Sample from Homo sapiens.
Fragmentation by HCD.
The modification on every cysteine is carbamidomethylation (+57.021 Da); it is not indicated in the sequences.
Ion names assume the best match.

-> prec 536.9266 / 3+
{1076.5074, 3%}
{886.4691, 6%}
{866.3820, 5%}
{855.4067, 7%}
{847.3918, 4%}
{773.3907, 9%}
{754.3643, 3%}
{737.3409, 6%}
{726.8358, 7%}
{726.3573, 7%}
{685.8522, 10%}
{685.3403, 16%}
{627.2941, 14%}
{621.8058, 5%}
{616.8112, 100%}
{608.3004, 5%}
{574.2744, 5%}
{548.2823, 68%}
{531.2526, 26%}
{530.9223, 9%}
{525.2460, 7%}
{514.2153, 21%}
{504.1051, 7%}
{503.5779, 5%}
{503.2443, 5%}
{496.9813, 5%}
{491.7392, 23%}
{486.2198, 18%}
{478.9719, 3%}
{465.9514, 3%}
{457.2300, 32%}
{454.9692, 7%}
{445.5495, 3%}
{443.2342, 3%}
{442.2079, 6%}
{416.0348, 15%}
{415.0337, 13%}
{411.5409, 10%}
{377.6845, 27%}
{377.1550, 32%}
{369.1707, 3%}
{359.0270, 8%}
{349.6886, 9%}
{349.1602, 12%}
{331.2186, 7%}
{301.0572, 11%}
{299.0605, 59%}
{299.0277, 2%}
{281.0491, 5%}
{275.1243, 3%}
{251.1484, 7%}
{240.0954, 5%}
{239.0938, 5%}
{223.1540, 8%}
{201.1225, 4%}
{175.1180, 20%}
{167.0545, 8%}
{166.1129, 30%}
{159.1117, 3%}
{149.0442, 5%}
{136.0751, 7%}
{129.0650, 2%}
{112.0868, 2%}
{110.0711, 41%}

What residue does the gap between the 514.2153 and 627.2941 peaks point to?
The two peaks differ by 113.0788; this matches leucine or isoleucine (L/I), residue mass 113.0841.

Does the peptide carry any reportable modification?
Yes. Modification list: cyclisation to pyroglutamate on the N-terminus.

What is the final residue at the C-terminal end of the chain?
R, arginine.

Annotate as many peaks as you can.
616.81  y9++
548.28  y8++
110.07  H immonium
457.23  y10+++
377.16  b3
166.11  y2++
377.68  y5++
531.25  parent-NH3+++
491.74  y7++
514.22  b4
175.12  y1
486.22  a4
685.34  y10++
627.29  b5
349.16  a3
411.54  y9+++
530.92  parent-H2O+++
223.15  int HL-CO
855.41  b7
136.08  Y immonium
331.22  y2
251.15  int HL
737.34  y5-NH3
442.21  y6++
240.10  b2
608.30  y9-NH3++
574.27  y4-NH3
866.38  y6-NH3
754.36  y5
275.12  int HH
443.23  y3-NH3
369.17  y5-NH3++
112.09  R-NH3 immonium

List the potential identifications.
1. [Gln->pyro-Glu]-QQHHLVEYMERR: almost certain, 99%